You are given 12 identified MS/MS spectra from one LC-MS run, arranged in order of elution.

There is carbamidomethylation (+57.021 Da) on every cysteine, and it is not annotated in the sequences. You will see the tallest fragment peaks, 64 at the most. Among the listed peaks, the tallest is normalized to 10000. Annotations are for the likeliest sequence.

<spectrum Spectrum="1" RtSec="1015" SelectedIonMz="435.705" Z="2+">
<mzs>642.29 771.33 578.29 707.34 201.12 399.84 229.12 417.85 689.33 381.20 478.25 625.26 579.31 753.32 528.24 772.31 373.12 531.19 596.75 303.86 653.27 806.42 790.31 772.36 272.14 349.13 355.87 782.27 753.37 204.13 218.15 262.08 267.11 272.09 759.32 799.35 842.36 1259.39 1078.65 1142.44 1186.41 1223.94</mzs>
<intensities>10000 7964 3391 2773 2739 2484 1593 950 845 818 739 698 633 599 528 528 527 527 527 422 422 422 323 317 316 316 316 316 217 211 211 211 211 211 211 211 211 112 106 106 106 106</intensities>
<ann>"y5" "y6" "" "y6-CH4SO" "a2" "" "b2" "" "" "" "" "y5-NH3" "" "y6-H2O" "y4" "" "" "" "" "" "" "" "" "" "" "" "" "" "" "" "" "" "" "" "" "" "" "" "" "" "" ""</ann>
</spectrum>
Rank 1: VENM[Oxidation]SFK - good
Bond coverage: 3 of 6; Precursor neutral mass: 869.395 Da; Residues whose order the peaks leave open: M4-K7

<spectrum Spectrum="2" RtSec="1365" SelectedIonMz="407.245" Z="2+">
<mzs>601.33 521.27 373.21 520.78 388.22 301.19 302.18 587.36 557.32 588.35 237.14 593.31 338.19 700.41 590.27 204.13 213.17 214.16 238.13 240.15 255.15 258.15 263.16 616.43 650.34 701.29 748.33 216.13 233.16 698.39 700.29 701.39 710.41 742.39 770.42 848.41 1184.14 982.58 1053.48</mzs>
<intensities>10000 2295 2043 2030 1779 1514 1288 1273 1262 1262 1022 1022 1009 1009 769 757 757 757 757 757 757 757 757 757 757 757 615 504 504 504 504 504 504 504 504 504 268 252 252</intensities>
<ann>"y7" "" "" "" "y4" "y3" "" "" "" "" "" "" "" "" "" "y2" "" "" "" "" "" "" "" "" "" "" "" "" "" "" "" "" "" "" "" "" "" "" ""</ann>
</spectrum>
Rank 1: LVGGVSPGK - firm
Bond coverage: 4 of 8; Organism: Oncorhynchus mykiss; Precursor neutral mass: 812.475 Da; Residues whose order the peaks leave open: L1-V2, G3-V5, G8-K9

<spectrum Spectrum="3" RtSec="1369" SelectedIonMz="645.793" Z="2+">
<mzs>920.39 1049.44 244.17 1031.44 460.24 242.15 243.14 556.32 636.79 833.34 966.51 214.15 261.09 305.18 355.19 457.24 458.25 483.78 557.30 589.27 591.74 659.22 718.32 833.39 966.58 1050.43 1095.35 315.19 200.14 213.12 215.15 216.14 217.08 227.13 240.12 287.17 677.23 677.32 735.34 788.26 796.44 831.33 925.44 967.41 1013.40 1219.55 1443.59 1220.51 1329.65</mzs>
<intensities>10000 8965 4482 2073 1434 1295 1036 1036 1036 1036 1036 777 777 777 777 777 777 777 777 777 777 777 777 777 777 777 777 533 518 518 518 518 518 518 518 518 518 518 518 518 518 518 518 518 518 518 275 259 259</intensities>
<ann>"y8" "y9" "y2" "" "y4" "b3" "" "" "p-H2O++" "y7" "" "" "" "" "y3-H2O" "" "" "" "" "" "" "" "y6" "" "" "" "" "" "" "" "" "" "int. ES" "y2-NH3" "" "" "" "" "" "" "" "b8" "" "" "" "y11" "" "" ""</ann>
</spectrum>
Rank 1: AGIESDEESEPK - good
Bond coverage: 7 of 11; Precursor neutral mass: 1289.571 Da; Residues whose order the peaks leave open: G2-I3, S9-E10, P11-K12

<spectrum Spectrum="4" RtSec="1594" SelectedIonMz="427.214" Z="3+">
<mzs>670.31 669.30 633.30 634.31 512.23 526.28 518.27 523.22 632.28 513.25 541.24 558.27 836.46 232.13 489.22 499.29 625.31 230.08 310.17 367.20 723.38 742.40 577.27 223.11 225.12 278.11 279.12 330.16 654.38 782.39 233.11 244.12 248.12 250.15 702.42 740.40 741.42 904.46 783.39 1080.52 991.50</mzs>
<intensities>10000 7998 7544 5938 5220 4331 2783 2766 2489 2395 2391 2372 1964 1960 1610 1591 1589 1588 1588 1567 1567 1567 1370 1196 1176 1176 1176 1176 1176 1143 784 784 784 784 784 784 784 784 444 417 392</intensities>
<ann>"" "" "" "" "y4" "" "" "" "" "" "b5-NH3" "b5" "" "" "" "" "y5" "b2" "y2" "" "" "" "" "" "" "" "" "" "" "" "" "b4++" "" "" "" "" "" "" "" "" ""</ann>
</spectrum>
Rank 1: DNTRAPIDSYK - firm
Bond coverage: 6 of 10; Precursor neutral mass: 1278.620 Da; Residues whose order the peaks leave open: D1-N2, T3-R4, D8-S9, Y10-K11

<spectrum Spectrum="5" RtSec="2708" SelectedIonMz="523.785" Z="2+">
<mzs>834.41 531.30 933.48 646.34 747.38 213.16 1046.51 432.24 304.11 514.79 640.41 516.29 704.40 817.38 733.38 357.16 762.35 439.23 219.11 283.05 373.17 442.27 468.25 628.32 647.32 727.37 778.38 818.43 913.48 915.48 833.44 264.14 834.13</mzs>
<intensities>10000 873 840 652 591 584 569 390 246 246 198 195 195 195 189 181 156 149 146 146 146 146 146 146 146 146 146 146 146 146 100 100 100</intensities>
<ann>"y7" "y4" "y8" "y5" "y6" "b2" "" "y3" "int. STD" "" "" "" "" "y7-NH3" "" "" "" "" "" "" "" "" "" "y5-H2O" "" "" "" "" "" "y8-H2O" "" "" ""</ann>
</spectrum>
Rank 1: IVSTDVWAR - firm
Bond coverage: 6 of 8; Precursor neutral mass: 1045.555 Da; Residues whose order the peaks leave open: W7-R9

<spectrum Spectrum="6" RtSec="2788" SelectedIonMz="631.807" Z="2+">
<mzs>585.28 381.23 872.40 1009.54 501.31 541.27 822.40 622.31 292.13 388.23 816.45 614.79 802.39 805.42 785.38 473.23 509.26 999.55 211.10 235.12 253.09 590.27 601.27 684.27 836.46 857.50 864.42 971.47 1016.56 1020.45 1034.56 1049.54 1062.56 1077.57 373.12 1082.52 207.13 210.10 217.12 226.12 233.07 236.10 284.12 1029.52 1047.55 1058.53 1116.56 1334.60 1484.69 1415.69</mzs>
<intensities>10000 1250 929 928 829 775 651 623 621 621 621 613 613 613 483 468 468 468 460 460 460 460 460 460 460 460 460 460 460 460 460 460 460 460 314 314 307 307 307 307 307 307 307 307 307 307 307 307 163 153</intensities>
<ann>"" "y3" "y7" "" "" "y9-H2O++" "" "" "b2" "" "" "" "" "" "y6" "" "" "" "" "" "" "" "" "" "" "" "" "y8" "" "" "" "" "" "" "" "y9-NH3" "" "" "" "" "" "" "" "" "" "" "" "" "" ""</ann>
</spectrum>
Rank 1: YQVSWSMPHK - good
Bond coverage: 4 of 9; Precursor neutral mass: 1261.599 Da; Residues whose order the peaks leave open: Y1-Q2, W5-M7, P8-K10

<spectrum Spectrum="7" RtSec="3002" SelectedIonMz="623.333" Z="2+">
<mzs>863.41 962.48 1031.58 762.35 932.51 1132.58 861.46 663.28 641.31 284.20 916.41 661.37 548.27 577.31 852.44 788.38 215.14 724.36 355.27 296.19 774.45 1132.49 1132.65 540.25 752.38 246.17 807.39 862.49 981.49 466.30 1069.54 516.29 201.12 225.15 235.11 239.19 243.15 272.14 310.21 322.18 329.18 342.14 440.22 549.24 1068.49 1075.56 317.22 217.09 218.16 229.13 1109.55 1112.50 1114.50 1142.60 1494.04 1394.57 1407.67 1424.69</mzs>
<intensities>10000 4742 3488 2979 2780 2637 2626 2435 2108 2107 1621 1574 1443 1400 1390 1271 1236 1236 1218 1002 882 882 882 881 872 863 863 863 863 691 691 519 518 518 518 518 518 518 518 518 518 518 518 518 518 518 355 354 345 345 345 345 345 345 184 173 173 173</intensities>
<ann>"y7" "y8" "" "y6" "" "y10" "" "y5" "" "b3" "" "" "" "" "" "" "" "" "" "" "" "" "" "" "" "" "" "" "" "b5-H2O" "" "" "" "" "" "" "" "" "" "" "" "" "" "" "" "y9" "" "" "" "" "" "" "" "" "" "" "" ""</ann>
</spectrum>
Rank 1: IGLVTVDQMNR - firm
Bond coverage: 6 of 10; Organism: Oncorhynchus mykiss; Precursor neutral mass: 1244.651 Da; Residues whose order the peaks leave open: D7-R11

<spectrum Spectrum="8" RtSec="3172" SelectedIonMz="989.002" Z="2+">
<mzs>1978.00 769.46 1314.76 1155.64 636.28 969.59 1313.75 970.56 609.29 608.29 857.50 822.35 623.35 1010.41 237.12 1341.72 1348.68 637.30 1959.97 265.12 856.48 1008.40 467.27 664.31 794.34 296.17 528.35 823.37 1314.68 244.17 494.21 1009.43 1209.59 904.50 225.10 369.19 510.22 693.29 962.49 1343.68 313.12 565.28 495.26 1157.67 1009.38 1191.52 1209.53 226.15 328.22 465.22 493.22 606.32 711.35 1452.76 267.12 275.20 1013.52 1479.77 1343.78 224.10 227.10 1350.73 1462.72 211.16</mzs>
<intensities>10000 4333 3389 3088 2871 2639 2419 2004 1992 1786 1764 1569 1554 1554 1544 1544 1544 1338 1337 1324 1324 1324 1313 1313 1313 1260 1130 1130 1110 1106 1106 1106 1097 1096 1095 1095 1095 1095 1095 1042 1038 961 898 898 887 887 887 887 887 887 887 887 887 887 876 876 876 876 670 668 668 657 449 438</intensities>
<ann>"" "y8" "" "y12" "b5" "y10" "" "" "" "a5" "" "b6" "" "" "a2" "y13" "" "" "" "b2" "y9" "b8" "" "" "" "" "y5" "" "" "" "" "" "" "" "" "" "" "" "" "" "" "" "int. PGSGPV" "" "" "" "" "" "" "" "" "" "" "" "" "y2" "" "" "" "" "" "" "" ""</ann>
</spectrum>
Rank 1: TYFSHWADLSPGSGPVKK - good
Bond coverage: 8 of 17; Precursor neutral mass: 1975.989 Da; Residues whose order the peaks leave open: T1-Y2, F3-H5, A7-D8, P11-S13, G14-V16

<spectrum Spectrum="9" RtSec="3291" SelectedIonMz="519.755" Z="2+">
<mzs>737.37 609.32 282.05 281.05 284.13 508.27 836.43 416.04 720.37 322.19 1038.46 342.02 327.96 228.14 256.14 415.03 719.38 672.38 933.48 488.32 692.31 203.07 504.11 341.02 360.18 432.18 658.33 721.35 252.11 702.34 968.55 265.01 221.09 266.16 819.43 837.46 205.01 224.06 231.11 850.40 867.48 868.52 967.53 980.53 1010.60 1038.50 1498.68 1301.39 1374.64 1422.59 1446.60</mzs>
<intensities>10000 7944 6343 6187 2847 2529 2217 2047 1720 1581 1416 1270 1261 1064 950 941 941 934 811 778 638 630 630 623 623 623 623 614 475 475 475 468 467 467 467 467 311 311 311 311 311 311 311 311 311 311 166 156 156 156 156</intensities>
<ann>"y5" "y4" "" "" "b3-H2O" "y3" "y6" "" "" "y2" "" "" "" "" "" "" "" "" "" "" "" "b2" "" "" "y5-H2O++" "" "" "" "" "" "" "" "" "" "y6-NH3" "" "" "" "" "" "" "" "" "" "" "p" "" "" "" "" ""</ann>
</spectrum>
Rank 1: DSVQTWFR - firm
Bond coverage: 5 of 7; Precursor neutral mass: 1037.495 Da; Residues whose order the peaks leave open: D1-S2, F7-R8

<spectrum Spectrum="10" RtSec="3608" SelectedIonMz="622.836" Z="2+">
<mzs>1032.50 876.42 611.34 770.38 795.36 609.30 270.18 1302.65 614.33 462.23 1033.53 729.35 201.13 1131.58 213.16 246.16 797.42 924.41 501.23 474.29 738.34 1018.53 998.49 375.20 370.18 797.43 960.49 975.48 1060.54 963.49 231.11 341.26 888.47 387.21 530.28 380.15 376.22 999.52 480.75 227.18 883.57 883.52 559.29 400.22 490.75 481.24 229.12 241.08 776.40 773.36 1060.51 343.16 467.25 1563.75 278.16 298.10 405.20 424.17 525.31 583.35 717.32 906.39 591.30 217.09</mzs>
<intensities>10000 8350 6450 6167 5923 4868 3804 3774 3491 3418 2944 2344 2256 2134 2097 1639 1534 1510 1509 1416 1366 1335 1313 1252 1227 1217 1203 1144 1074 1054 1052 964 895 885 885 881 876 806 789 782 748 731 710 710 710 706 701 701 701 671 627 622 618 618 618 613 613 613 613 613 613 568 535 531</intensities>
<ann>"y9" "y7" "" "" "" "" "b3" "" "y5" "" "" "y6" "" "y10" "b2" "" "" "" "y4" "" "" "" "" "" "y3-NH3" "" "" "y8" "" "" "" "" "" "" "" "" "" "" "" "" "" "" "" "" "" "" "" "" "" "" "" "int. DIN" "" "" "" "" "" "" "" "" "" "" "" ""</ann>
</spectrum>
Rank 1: IVGVFDINPDR - firm
Bond coverage: 7 of 10; Precursor neutral mass: 1243.657 Da; Residues whose order the peaks leave open: N8-R11

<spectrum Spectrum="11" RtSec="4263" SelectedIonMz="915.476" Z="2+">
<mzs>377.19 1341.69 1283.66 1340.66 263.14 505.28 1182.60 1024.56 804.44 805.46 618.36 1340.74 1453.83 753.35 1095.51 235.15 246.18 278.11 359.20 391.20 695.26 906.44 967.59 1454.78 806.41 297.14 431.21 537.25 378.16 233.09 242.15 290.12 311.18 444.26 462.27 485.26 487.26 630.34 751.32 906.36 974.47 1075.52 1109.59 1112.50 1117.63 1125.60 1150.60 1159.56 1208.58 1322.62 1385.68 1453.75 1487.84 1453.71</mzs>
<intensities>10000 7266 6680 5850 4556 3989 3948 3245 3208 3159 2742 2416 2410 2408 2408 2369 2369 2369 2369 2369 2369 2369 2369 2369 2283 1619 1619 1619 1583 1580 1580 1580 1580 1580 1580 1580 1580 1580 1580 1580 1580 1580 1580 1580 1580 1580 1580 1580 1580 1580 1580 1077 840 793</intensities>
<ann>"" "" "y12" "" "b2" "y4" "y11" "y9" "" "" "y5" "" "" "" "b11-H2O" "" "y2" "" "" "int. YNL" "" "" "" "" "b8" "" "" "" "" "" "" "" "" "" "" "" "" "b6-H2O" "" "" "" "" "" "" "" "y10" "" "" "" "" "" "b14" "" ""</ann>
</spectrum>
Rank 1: VYNLGTGTGYSVLQMVK - firm
Bond coverage: 9 of 16; Precursor neutral mass: 1828.937 Da; Residues whose order the peaks leave open: V1-Y2, N3-G5, G9-V12, V16-K17

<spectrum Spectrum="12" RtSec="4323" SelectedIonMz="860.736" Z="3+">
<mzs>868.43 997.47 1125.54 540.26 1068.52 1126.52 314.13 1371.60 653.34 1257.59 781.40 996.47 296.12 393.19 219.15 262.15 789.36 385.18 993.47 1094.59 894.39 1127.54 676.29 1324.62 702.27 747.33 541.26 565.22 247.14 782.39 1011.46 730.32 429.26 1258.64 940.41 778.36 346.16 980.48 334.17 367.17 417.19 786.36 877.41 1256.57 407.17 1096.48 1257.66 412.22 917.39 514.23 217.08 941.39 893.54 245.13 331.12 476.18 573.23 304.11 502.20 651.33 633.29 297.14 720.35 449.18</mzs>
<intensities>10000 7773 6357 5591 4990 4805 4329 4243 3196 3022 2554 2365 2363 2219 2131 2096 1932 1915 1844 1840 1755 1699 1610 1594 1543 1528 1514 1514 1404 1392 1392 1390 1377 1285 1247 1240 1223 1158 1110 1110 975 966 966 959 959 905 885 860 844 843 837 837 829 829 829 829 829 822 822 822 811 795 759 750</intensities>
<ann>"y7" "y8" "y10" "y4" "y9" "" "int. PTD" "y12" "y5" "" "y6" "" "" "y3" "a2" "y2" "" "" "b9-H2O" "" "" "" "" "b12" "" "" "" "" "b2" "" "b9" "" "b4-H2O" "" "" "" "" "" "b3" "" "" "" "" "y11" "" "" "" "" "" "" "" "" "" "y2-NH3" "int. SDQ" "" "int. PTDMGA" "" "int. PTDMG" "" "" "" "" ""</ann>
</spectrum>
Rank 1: FVSISDQYAPTDMGAESQIFMSR - good
Bond coverage: 14 of 22; Precursor neutral mass: 2579.186 Da; Residues whose order the peaks leave open: F1-V2, I4-A9, P10-T11, S22-R23

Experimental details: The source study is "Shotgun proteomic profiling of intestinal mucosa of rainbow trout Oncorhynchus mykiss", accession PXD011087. In terms of species, the sample is from Oncorhynchus mykiss. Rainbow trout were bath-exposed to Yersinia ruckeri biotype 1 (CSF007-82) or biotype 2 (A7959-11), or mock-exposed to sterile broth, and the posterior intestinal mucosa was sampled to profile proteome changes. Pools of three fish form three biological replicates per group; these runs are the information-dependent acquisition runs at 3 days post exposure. Sample conditions: material: posterior intestinal mucosa; treatment: mock exposure (sterile tryptic soya broth); time: 3 days post exposure; extract: FASP tryptic digest. Protein cleavage by trypsin. What were the spectra measured on? TripleTOF 5600.